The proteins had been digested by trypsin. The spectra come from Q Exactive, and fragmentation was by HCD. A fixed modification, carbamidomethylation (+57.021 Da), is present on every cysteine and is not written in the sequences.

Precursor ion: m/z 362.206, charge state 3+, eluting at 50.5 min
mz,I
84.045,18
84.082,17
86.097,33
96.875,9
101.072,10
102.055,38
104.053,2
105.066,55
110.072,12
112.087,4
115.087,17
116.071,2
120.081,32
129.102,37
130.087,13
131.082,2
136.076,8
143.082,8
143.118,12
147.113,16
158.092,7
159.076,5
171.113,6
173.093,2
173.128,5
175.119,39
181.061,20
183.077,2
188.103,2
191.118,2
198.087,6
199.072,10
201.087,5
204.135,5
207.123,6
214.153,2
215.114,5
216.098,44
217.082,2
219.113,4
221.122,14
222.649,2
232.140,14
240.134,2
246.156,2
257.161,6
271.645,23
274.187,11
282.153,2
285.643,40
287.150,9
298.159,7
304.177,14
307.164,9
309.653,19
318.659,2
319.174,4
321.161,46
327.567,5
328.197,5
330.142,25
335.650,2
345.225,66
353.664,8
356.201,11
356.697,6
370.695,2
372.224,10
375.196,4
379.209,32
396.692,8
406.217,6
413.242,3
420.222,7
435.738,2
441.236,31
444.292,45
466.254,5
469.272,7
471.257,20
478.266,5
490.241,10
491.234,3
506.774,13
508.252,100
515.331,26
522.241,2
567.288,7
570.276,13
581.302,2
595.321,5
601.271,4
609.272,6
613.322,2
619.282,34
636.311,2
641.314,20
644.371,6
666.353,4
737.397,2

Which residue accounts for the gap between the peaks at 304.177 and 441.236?
Here the gap is 137.059, a match for histidine (H) with its residue mass of 137.059.

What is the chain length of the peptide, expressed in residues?
9 residues long.

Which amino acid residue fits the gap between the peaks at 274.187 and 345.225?
Observed difference: 71.038. Matching residue: alanine (A). Residue mass: 71.037.

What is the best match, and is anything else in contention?
FRHEAVAVR, near certain, 99%

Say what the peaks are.
immonium E-H2O	84.045
immonium E	102.055
immonium H	110.072
immonium R-NH3	112.087
immonium F	120.081
y1-NH3	158.092
y1	175.119
b3^2	221.122
y4^2	222.649
y2-NH3	257.161
y2	274.187
b4^2	285.643
b2-NH3	287.150
b2	304.177
b5^2	321.161
y3-NH3	328.197
y3	345.225
precursor-H2O^3	356.201
b6^2	370.695
b7^2	406.217
a3	413.242
b3	441.236
y4	444.292
y8^2	469.272
y5	515.331
b4	570.276
a5	613.322
b5	641.314
y6	644.371

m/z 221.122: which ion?
mz=221.122; ion=b3^2; description=the first 3 residues (FRH), charge 2+

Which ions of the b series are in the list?
b2, b3, b4, b5, b6 and b7.

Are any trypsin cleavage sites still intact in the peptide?
Cleavage was missed after R2, for a total of 1.

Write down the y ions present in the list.
y1, y2, y3, y4, y5, y6 and y8.